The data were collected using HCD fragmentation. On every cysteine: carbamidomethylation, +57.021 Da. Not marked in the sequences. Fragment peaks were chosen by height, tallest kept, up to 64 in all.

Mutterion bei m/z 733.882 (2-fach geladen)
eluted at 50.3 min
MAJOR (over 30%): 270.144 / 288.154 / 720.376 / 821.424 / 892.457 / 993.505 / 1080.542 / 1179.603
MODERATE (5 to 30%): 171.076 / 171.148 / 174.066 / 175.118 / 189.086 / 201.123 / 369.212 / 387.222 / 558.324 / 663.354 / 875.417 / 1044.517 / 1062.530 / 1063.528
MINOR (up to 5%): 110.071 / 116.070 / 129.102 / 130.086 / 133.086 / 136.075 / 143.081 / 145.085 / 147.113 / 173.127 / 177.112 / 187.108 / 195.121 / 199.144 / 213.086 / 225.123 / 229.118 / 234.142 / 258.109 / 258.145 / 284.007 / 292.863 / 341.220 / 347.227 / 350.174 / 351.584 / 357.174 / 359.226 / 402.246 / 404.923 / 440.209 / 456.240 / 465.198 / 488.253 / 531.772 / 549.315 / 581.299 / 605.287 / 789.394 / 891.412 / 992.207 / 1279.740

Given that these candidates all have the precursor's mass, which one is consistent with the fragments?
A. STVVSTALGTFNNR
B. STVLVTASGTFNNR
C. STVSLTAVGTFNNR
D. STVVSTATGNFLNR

D - STVVSTATGNFLNR. The matched b and y ions number 9 for A, 4 for B, 4 for C and 13 for D.

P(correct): 99%
Matched peaks: [(1080.542, "y10"), (270.144, "b3-H2O"), (821.424, "y7"), (993.505, "y9"), (288.154, "b3"), (892.457, "y8"), (1179.603, "y11"), (720.376, "y6"), (387.222, "b4"), (1063.528, "y10-H2O M+1"), (171.076, "b2-H2O"), (175.118, "y1"), (1062.530, "y10-H2O"), (189.086, "b2"), (201.123, "internal-TV"), (171.148, "internal-VV-CO"), (369.212, "b4-H2O"), (663.354, "y5"), (402.246, "y3"), (549.315, "y4"), (199.144, "internal-VV"), (581.299, "y11-H2O++"), (488.253, "y9-H2O++"), (359.226, "a4"), (531.772, "y10-H2O++"), (456.240, "b5-H2O"), (173.127, "internal-TV-CO"), (187.108, "internal-VS")]